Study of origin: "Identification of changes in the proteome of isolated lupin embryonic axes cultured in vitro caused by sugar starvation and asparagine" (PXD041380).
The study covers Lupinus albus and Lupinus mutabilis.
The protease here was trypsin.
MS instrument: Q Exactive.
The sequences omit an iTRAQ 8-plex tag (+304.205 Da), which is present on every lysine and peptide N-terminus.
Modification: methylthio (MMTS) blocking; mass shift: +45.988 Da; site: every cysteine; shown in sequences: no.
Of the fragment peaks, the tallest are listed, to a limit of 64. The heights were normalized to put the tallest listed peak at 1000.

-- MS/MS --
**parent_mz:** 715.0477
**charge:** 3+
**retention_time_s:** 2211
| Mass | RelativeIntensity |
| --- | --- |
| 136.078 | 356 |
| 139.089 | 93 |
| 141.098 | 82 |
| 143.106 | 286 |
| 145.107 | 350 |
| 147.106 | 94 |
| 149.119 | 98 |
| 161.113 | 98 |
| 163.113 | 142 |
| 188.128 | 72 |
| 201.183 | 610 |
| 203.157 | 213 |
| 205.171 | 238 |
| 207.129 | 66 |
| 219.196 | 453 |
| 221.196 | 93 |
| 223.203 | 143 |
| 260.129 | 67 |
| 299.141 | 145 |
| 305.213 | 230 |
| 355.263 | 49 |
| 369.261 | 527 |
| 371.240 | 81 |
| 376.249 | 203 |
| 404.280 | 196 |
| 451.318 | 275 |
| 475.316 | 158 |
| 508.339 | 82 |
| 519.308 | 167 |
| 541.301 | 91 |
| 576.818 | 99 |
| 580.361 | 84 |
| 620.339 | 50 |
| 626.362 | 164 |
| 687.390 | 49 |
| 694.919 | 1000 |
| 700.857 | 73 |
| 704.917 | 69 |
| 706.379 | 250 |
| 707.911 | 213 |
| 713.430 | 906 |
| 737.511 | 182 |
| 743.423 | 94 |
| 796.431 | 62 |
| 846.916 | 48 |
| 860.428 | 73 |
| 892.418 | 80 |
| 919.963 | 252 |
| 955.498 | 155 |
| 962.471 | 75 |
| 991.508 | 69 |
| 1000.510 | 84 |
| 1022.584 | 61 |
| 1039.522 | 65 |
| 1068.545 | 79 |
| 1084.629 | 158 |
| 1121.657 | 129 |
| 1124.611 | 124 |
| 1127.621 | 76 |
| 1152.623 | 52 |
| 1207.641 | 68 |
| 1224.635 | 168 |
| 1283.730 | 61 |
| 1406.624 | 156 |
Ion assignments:
* 451.318 = y1 +K
* 580.361 = y2 +E
* 743.423 = y3 +Y
* 892.418 = y4 +C
* 1406.624 = y9
* 737.511 = b1 +K
* 369.261 = b1²⁺
* 626.362 = b6²⁺
* 700.857 = b7²⁺ +C
* 846.916 = b9²⁺ +YE
* 136.078 = Y immonium
* 305.213 = tag ion
Suggested sequence: KPTSNDCYEK [confident]
Modifications: only the fixed ones
Formula: C71[13C]21H151N22[15N]3O28S2
Monoisotopic mass: 2142.1217 Da
Precursor mass error: -0.2 ppm
Bonds covered: 5 of 9
Precursor neutral mass: 2142.121 Da